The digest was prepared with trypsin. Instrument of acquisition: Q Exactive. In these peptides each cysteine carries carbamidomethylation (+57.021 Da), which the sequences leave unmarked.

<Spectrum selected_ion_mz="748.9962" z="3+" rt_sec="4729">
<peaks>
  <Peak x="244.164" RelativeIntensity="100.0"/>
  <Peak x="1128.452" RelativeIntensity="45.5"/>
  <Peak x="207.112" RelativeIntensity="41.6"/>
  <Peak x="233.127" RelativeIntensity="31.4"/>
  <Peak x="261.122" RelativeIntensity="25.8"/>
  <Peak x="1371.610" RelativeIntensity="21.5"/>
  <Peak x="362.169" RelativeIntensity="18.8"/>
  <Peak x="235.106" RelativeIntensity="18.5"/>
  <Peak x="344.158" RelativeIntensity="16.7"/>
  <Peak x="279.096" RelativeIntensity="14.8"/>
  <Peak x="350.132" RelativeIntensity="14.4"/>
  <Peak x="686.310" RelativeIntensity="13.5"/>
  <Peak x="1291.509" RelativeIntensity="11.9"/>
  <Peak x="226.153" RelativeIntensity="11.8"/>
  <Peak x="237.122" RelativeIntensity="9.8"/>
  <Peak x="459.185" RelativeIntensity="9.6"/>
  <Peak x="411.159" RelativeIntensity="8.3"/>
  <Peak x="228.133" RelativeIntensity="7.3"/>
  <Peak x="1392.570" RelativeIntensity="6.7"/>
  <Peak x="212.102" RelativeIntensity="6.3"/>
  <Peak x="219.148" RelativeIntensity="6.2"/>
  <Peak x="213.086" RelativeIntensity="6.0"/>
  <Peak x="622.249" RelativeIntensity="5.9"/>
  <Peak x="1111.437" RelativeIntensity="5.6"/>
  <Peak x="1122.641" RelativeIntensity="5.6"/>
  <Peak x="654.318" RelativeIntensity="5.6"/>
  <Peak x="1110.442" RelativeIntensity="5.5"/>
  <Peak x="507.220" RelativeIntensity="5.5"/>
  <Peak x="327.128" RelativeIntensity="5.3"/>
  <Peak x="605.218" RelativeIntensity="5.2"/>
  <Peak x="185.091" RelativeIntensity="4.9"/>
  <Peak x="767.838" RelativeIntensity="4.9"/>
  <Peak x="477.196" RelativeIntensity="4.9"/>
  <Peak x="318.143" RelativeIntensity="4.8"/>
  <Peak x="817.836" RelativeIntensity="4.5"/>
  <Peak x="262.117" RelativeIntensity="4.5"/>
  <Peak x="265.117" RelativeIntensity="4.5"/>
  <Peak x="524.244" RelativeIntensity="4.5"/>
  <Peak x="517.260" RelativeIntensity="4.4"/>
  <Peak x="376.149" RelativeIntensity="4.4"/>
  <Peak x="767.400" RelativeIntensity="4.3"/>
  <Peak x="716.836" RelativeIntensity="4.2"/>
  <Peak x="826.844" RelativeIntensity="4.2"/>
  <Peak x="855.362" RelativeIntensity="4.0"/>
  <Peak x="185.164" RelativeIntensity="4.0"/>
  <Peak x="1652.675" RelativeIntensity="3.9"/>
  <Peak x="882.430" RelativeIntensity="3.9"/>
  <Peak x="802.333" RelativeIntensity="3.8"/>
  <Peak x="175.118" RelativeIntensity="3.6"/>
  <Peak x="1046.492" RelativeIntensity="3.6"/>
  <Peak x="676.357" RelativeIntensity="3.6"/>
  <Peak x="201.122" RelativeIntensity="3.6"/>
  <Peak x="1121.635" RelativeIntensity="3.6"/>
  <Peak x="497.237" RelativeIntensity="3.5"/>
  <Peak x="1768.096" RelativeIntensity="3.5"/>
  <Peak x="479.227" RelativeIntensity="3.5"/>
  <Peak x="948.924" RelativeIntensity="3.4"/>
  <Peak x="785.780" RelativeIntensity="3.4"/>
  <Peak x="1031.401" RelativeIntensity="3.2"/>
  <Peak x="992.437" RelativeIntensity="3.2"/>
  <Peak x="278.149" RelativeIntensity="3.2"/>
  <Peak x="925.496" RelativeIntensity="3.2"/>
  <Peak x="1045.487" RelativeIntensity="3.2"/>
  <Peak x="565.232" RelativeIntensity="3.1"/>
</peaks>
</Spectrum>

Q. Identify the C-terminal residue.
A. K, that is, lysine.

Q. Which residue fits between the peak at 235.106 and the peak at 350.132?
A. Peak-to-peak difference 115.026; matches aspartate (D), residue mass 115.027.

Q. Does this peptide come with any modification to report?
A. No, none.

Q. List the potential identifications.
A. AYDPYTYPNDYDLHTGDPK
Certainty: 99%

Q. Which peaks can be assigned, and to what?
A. a2 207.112, y2-H2O 226.153, b2 235.106, y2 244.164, int(PND) 327.128, int(PYT-H2O) 344.158, b3 350.132, int(PYT) 362.169, int(YDP) 376.149, int(HTGD) 411.159, int(DPYT) 477.196, y5 517.260, int(PNDYD) 605.218, y6 654.318, y12 2+ 686.310, y7 767.400, y13 2+ 767.838, y8 882.430, y9 1045.487, y9 13C 1046.492, y12 1371.610

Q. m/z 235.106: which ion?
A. Peak m/z 235.106 -> b2: the first 2 residues (AY), charge 1+.

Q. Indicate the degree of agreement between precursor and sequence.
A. Theory gives m/z 748.9955; the error is then +0.9 ppm.

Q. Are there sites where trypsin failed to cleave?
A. The peptide contains none.

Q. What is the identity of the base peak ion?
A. Peak m/z 244.164 -> y2: the last 2 residues (PK), charge 1+.